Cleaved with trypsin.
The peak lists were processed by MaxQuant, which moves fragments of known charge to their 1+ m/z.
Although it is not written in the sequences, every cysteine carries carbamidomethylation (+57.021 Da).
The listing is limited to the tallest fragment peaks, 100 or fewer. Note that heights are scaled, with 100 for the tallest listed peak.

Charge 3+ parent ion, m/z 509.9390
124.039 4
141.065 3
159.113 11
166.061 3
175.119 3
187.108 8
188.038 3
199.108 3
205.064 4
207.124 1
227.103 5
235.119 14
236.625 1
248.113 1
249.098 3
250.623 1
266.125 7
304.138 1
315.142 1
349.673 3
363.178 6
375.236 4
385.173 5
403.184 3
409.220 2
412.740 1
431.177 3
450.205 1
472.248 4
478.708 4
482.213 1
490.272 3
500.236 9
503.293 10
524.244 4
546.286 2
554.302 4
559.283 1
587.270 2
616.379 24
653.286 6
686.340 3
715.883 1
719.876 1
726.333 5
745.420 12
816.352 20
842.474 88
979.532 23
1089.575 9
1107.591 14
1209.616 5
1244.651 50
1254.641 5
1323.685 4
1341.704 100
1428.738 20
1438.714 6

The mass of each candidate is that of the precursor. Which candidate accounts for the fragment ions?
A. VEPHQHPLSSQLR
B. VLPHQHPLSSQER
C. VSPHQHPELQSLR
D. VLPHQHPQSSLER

(C)

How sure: 0.99
Labelled peaks:
- y_11, 1341.704
- y_7, 842.474
- y_10, 1244.651
- y_5, 616.379
- y_8, 979.532
- y_12, 1428.738
- y_9, 1107.591
- PH internal, 235.119
- y_6, 745.420
- a_2, 159.113
- y_4, 503.293
- PHQH internal, 500.236
- y_9-H2O, 1089.575
- b_2, 187.108
- HQ internal, 266.125
- PHQ internal, 363.178
- PHQHPE internal, 726.333
- PE internal, 227.103
- y_3, 375.236
- y_11-H2O, 1323.685
- y_9^2, 554.302
- y_8^2, 490.272
- PE-CO internal, 199.108
- b_6, 686.340
- y_1, 175.119
- HQH internal, 403.184
- y_7-H2O^2, 412.740
- PH-CO internal, 207.124